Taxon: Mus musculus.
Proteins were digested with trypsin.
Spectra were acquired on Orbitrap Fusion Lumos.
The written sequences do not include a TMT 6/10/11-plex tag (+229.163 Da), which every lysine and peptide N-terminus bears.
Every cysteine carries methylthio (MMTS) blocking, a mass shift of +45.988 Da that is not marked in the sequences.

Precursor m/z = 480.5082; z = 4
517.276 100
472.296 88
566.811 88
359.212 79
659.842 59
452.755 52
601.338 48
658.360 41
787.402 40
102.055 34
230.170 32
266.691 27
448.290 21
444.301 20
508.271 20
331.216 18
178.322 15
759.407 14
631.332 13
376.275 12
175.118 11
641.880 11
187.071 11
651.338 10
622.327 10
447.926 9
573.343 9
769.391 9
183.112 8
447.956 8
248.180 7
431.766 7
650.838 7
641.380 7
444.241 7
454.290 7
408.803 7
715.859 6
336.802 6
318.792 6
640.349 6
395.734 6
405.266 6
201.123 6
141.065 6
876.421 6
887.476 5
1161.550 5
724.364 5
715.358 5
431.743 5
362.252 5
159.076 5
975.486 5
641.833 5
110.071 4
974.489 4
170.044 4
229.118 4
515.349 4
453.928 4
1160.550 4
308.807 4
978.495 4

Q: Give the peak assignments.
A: 175.118 = y1 | 266.691 = y2^2 | 331.216 = y3^2 | 395.734 = y4^2 | 452.755 = y5^2 | 517.276 = y6^2 | 566.811 = y7^2 | 631.332 = y8^2 | 659.842 = y9^2 | 724.364 = y10^2 | 359.212 = b1 | 472.296 = b2 | 601.338 = b3 | 658.360 = b4 | 787.402 = b5 | 515.349 = y2-NH3 | 887.476 = y5-NH3 | 444.241 = y5-NH3^2 | 508.271 = y6-H2O^2 | 622.327 = y8-H2O^2 | 650.838 = y9-H2O^2 | 715.358 = y10-H2O^2 | 454.290 = b2-H2O | 640.349 = b4-H2O | 769.391 = b5-H2O | 444.301 = a2 | 573.343 = a3 | 759.407 = a5 | 159.076 = EG-CO internal | 187.071 = EG internal | 201.123 = EV-CO internal | 229.118 = EV internal | 102.055 = imm(E) | 230.170 = whole tag | 651.338 = y9-H2O^2+i | 715.859 = y10-H2O^2+i

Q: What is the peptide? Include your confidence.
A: ELEGEVENEQ(+0.98)KR (98%)

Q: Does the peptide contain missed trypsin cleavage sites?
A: Yes: after K11 (1 in all).

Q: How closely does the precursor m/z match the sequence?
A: The calculated m/z equals 480.5085; accordingly, the error equals -0.6 ppm.